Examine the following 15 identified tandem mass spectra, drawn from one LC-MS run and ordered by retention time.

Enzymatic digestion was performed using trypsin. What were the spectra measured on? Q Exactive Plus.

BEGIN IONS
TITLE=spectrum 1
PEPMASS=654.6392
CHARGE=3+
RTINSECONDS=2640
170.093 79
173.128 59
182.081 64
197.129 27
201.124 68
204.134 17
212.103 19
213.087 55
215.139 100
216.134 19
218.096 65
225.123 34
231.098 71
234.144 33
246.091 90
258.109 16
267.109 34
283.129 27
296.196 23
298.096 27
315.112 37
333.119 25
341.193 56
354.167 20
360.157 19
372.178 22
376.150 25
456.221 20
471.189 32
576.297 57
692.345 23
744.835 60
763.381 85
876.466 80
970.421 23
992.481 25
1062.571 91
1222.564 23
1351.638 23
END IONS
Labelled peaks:
| m/z | ion |
|---|---|
| 201.124 | b(2) |
| 744.835 | y(13)^2 |
| 173.128 | a(2) |
| 576.297 | y(5) |
| 234.144 | y(2) |
| 992.481 | y(9) |
| 1222.564 | y(11) |
| 296.196 | b(3)-18 |
| 1351.638 | y(12) |
| 970.421 | b(8) |
| 456.221 | b(4)-18 |
| 216.134 | y(2)-18 |
| 258.109 | internal EAG |
Top hit: ISIC(+57.02)HETEAGC(+57.02)KEVNSK, probability 90%
PTMs: carbamidomethylation on C4 and carbamidomethylation on C11; Formula: C79H132N24O30S2

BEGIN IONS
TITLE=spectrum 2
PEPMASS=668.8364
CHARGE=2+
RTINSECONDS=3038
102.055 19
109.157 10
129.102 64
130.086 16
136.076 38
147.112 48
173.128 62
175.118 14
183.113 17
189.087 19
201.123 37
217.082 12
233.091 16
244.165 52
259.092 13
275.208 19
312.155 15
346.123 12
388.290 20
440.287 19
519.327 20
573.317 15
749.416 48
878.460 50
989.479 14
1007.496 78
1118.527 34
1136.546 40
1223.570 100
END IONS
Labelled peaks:
| m/z | ion |
|---|---|
| 1223.570 | y(10) |
| 1007.496 | y(8) |
| 129.102 | y(1)-18 |
| 173.128 | a(2) |
| 878.460 | y(7) |
| 749.416 | y(6) |
| 147.112 | y(1) |
| 1136.546 | y(9) |
| 201.123 | b(2) |
| 1118.527 | y(9)-18 |
| 519.327 | y(4) |
| 388.290 | y(3) |
| 189.087 | internal SE-28 |
| 102.055 | imm. E |
| 275.208 | y(2) |
| 183.113 | b(2)-18 |
| 130.086 | y(1)-17 |
| 312.155 | b(3)-18 |
| 989.479 | y(8)-18 |
| 259.092 | internal EE |
| 346.123 | internal SEE |
| 217.082 | internal SE |
Top hit: ISEEETEMLKK, probability 99%
PTMs: none; Formula: C56H97N13O22S; Organism: Plasmodium berghei

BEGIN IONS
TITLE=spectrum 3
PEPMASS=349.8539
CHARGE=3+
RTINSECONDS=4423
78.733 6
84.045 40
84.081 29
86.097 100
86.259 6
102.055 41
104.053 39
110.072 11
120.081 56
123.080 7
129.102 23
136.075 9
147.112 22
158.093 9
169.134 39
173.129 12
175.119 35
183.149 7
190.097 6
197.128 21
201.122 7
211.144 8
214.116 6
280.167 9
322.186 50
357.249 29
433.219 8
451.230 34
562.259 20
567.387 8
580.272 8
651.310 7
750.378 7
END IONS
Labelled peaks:
| m/z | ion |
|---|---|
| 86.097 | imm. L/I |
| 120.081 | imm. F |
| 322.186 | y(2) |
| 102.055 | imm. E |
| 84.045 | imm. E-18 |
| 169.134 | internal PV-28 |
| 175.119 | y(1) |
| 451.230 | y(3) |
| 197.128 | internal PV |
| 562.259 | y(4)-18 |
| 173.129 | a(2) |
| 158.093 | y(1)-17 |
| 280.167 | b(3)-18 |
| 433.219 | y(3)-18 |
| 580.272 | y(4) |
| 201.122 | b(2) |
| 651.310 | y(5) |
| 750.378 | y(6) |
Top hit: LSPVAEEFR, probability 99%
PTMs: none; Formula: C47H74N12O15

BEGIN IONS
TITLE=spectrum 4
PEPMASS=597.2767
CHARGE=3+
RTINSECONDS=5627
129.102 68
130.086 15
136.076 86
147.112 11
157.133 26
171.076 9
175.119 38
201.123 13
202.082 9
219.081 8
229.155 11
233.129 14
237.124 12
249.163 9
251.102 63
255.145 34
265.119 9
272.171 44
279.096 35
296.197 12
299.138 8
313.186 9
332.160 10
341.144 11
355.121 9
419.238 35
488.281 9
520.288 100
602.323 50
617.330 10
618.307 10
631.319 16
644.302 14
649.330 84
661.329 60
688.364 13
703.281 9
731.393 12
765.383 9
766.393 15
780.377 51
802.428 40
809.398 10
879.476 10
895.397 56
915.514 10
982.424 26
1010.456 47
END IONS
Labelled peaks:
| m/z | ion |
|---|---|
| 520.288 | y(4) |
| 136.076 | imm. Y |
| 649.330 | y(5) |
| 661.329 | b(6) |
| 895.397 | y(7) |
| 780.377 | y(6) |
| 1010.456 | b(9) |
| 272.171 | y(2) |
| 175.119 | y(1) |
| 419.238 | y(3) |
| 255.145 | y(2)-17 |
| 982.424 | y(8) |
| 631.319 | y(5)-18 |
| 644.302 | b(6)-17 |
| 332.160 | internal PYA |
| 202.082 | internal SN |
Top hit: KPYASNFSDMETFPR, probability 99%
PTMs: none; Formula: C80H116N20O25S; Organism: Plasmodium berghei

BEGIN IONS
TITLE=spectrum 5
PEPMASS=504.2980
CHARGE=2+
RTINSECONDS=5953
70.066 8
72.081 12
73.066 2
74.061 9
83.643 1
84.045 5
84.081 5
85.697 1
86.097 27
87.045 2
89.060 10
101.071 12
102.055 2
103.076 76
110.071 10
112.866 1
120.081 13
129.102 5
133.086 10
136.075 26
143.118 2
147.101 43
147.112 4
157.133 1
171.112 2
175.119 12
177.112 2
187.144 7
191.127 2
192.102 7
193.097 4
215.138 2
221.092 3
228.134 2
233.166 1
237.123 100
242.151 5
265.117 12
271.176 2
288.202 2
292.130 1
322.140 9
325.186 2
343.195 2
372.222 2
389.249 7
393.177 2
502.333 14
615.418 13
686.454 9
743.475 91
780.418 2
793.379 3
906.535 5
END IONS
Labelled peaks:
| m/z | ion |
|---|---|
| 237.123 | a(2) |
| 743.475 | y(7) |
| 86.097 | imm. L/I |
| 136.075 | imm. Y |
| 502.333 | y(4) |
| 615.418 | y(5) |
| 175.119 | y(1) |
| 265.117 | b(2) |
| 74.061 | a(1) |
| 686.454 | y(6) |
| 322.140 | b(3) |
| 187.144 | internal LT-28 |
| 389.249 | y(3) |
| 906.535 | y(8) |
| 242.151 | internal GAI |
| 193.097 | internal YG-28 |
| 221.092 | internal YG |
| 215.138 | internal LT |
| 271.176 | y(2)-17 |
| 372.222 | y(3)-17 |
| 393.177 | b(4) |
| 288.202 | y(2) |
| 292.130 | internal YGA |
Top hit: TYGAILTLR, probability 99%
PTMs: none; Formula: C46H78N12O13

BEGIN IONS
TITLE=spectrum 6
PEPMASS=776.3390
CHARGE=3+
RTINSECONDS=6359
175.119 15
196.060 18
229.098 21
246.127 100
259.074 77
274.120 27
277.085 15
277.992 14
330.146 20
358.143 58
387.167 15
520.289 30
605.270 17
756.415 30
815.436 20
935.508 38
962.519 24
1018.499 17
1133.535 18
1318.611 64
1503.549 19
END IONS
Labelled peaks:
| m/z | ion |
|---|---|
| 259.074 | b(2)-18 |
| 1318.611 | y(11) |
| 358.143 | b(3)-18 |
| 756.415 | y(6) |
| 520.289 | y(4) |
| 1133.535 | y(9) |
| 1018.499 | y(8) |
| 277.085 | b(2) |
| 175.119 | y(1) |
Top hit: EM(+15.99)VASSQEMGQDFDHVTMLR, probability 90%
PTMs: oxidation on M2; Formula: C95H151N27O35S3

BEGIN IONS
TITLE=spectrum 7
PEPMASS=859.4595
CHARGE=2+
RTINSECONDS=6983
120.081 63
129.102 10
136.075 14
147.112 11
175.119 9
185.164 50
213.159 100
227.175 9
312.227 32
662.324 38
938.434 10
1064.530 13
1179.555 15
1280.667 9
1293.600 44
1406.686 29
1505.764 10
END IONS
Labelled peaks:
| m/z | ion |
|---|---|
| 213.159 | b(2) |
| 120.081 | imm. F |
| 185.164 | a(2) |
| 1293.600 | y(11) |
| 312.227 | b(3) |
| 1406.686 | y(12) |
| 1179.555 | y(10) |
| 1064.530 | y(9) |
| 147.112 | y(1) |
| 129.102 | y(1)-18 |
| 1505.764 | y(13) |
Top hit: VIVLNDSNFDQNVLK, probability 90%
PTMs: none; Formula: C76H124N20O25; Organism: Plasmodium berghei

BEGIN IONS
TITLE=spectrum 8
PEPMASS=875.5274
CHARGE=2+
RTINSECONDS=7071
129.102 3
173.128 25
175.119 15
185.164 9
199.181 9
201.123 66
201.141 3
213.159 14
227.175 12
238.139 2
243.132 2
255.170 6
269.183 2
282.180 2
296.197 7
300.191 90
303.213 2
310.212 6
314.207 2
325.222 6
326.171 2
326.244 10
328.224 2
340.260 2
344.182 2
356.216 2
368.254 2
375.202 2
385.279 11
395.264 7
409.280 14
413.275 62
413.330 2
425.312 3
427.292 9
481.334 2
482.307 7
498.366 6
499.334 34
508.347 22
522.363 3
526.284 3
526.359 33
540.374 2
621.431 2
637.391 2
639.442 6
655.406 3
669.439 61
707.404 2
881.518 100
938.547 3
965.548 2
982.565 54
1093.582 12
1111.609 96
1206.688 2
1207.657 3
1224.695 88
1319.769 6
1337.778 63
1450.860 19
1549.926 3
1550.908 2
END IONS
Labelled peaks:
| m/z | ion |
|---|---|
| 881.518 | y(8) |
| 1111.609 | y(10) |
| 300.191 | b(3) |
| 1224.695 | y(11) |
| 201.123 | b(2) |
| 1337.778 | y(12) |
| 413.275 | b(4) |
| 669.439 | y(6) |
| 982.565 | y(9) |
| 499.334 | y(4) |
| 526.359 | b(5) |
| 173.128 | a(2) |
| 508.347 | b(5)-18 |
| 1450.860 | y(13) |
| 175.119 | y(1) |
| 213.159 | internal VI |
| 227.175 | internal IL |
| 385.279 | a(4) |
| 326.244 | internal VIL |
| 185.164 | internal VI-28 |
| 199.181 | internal IL-28 |
| 482.307 | y(4)-17 |
| 395.264 | b(4)-18 |
| 1319.769 | y(12)-18 |
| 639.442 | b(6) |
| 310.212 | internal IPV |
| 498.366 | a(5) |
| 325.222 | internal PVK |
| 425.312 | internal VVIL |
| 1549.926 | y(14) |
| 1207.657 | y(11)-17 |
| 1206.688 | y(11)-18 |
| 621.431 | b(6)-18 |
| 356.216 | internal LIE |
| 965.548 | y(9)-17 |
| 243.132 | internal IE |
| 282.180 | b(3)-18 |
| 344.182 | internal IET |
| 326.171 | internal IET-18 |
| 340.260 | internal ILI |
| 303.213 | y(2) |
Top hit: TVVILIETPDGIPVKR, probability 99%
PTMs: none; Formula: C80H140N20O23

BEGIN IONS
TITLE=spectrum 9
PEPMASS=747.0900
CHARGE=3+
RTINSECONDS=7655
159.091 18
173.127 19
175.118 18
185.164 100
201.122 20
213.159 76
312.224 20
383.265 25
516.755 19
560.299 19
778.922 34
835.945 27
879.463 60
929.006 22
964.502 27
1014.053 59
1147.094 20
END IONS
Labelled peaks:
| m/z | ion |
|---|---|
| 185.164 | a(2) |
| 213.159 | b(2) |
| 879.463 | y(17)^2 |
| 1014.053 | y(20)^2 |
| 778.922 | y(15)^2 |
| 964.502 | y(19)^2 |
| 835.945 | y(16)^2 |
| 383.265 | b(4) |
| 929.006 | y(18)^2 |
| 312.224 | b(3) |
| 175.118 | y(1) |
Top hit: VIVAVSNPADVVVVSARPFGSR, probability 90%
PTMs: none; Formula: C100H167N29O29; Organism: Plasmodium berghei

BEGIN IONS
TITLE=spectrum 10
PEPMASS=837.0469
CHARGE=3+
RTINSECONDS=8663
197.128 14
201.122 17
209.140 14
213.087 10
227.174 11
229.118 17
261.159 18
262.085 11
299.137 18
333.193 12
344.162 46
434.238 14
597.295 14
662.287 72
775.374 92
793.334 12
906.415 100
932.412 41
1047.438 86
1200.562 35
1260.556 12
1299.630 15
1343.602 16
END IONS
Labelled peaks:
| m/z | ion |
|---|---|
| 906.415 | b(7) |
| 775.374 | b(6) |
| 1047.438 | y(8) |
| 662.287 | b(5) |
| 344.162 | internal PVM(+15.99) |
| 932.412 | y(7) |
| 597.295 | y(4) |
| 209.140 | a(2) |
| 434.238 | y(3) |
| 197.128 | internal PV |
| 1260.556 | y(10) |
| 333.193 | y(2) |
| 262.085 | internal M(+15.99)N |
Top hit: HVDFYIMPVM(+15.99)NVDGYDYTWK, probability 90%
PTMs: oxidation on M10; Formula: C117H161N25O33S2

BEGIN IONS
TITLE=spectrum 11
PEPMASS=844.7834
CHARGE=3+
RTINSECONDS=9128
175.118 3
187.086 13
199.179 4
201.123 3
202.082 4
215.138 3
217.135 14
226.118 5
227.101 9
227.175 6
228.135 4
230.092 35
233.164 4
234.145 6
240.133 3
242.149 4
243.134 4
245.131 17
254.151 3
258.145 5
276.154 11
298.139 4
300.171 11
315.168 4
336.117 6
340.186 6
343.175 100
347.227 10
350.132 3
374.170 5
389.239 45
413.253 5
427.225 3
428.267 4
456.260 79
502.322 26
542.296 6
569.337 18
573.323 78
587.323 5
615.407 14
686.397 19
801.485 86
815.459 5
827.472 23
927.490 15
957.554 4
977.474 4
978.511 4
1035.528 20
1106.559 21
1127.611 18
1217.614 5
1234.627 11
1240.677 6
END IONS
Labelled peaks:
| m/z | ion |
|---|---|
| 573.323 | y(5) |
| 1106.559 | y(10) |
| 1035.528 | y(9) |
| 686.397 | b(7) |
| 245.131 | b(2) |
| 217.135 | a(2) |
| 1234.627 | y(11) |
| 347.227 | y(3) |
| 340.186 | internal EIP |
| 234.145 | y(2) |
| 587.323 | b(6) |
| 258.145 | internal GIS |
| 815.459 | y(7) |
| 1217.614 | y(11)-17 |
| 315.168 | internal ISN |
| 978.511 | y(8) |
| 228.135 | internal VAG |
| 242.149 | internal AAV |
| 350.132 | internal GYE |
| 240.133 | internal GIS-18 |
Top hit: LMVTAAVAGGISNIQAGYEIPELSK, probability 90%
PTMs: none; Formula: C112H186N28O36S

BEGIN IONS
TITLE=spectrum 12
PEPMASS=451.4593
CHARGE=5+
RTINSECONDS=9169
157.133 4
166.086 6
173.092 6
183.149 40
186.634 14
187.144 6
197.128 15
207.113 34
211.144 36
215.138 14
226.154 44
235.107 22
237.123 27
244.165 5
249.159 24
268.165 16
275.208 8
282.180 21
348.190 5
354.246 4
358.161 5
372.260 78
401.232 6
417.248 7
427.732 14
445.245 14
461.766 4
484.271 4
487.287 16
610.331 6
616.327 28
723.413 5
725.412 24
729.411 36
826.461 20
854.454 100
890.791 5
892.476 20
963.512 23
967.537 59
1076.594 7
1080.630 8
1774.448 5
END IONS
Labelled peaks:
| m/z | ion |
|---|---|
| 854.454 | b(7) |
| 372.260 | y(3) |
| 967.537 | b(8) |
| 226.154 | internal PK |
| 183.149 | internal PL-28 |
| 729.411 | y(6) |
| 211.144 | internal PL |
| 207.113 | internal AY-28 |
| 616.327 | y(5) |
| 725.412 | b(6) |
| 963.512 | y(8) |
| 235.107 | internal AY |
| 282.180 | internal PLA |
| 892.476 | y(7) |
| 826.461 | a(7) |
| 487.287 | y(4) |
| 445.245 | internal PLAY |
| 186.634 | y(3)^2 |
| 427.732 | b(7)^2 |
| 1080.630 | b(9) |
| 275.208 | y(2) |
| 1076.594 | y(9) |
| 401.232 | b(3) |
| 348.190 | internal LAY |
| 358.161 | internal IED |
| 484.271 | b(8)^2 |
| 354.246 | y(3)-18 |
Top hit: MLRPLNELLPLAYIEDPKK, probability 99%
PTMs: none; Formula: C104H173N25O28S

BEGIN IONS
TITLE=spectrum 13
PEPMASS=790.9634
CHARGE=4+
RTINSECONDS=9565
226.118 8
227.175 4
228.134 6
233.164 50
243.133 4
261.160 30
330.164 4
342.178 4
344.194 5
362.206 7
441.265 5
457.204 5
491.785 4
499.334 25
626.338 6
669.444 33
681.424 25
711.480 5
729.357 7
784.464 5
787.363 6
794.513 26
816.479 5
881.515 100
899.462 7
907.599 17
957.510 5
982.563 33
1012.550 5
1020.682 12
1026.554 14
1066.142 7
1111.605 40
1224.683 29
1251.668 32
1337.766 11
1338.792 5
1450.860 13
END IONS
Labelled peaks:
| m/z | ion |
|---|---|
| 881.515 | y(8) |
| 233.164 | a(2) |
| 1111.605 | y(10) |
| 669.444 | y(6) |
| 982.563 | y(9) |
| 261.160 | b(2) |
| 1224.683 | y(11) |
| 499.334 | y(4) |
| 1450.860 | y(13) |
| 1337.766 | y(12) |
| 362.206 | b(3) |
| 1066.142 | y(20)^2 |
| 899.462 | b(8)-18 |
| 228.134 | internal NL |
| 787.363 | b(7)-17 |
| 784.464 | y(7) |
| 1012.550 | b(9)-18 |
| 344.194 | b(3)-18 |
| 441.265 | y(8)^2 |
| 816.479 | y(15)-17^2 |
| 457.204 | internal DNNL |
| 491.785 | y(9)^2 |
| 342.178 | internal NNL |
| 227.175 | internal LL |
| 243.133 | internal IE |
Top hit: IFTVDNNLLPVGKTVVILIETPDGIPVKR, probability 90%
PTMs: none; Formula: C146H246N36O41

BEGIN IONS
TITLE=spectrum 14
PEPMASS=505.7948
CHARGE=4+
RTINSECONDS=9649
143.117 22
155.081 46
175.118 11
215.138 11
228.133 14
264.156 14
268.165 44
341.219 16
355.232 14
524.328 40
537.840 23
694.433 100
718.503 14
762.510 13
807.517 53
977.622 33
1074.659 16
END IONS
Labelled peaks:
| m/z | ion |
|---|---|
| 694.433 | y(6) |
| 807.517 | y(7) |
| 155.081 | internal PG |
| 268.165 | internal PGL |
| 524.328 | y(4) |
| 977.622 | y(9) |
| 537.840 | y(10)^2 |
| 143.117 | a(2) |
| 341.219 | b(4) |
| 228.133 | b(3) |
| 355.232 | internal AGLL |
| 175.118 | y(1) |
Top hit: VAGLLEDTFPGLLGLHVLR, probability 90%
PTMs: none; Formula: C94H154N24O25

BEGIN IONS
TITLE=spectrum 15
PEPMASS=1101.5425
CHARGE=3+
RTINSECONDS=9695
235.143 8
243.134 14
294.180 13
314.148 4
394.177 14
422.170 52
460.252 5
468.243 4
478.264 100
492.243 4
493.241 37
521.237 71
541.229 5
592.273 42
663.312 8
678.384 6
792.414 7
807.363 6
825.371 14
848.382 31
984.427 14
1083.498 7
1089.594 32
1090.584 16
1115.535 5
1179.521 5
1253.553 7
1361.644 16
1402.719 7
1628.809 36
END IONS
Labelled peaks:
| m/z | ion |
|---|---|
| 478.264 | y(4) |
| 521.237 | b(4) |
| 422.170 | b(3) |
| 592.273 | b(5) |
| 493.241 | a(4) |
| 1628.809 | y(15) |
| 1089.594 | y(10) |
| 848.382 | b(8) |
| 394.177 | a(3) |
| 294.180 | y(2) |
| 663.312 | b(6) |
| 1402.719 | y(13) |
| 792.414 | y(7) |
| 678.384 | y(6) |
| 460.252 | y(4)-18 |
Top hit: (-17.03)-QFYVAAQGILWNYHPEPTDPSLNSIPSFK, probability 90%
PTMs: cyclisation to pyroglutamate on the N-terminus; Formula: C156H220N36O44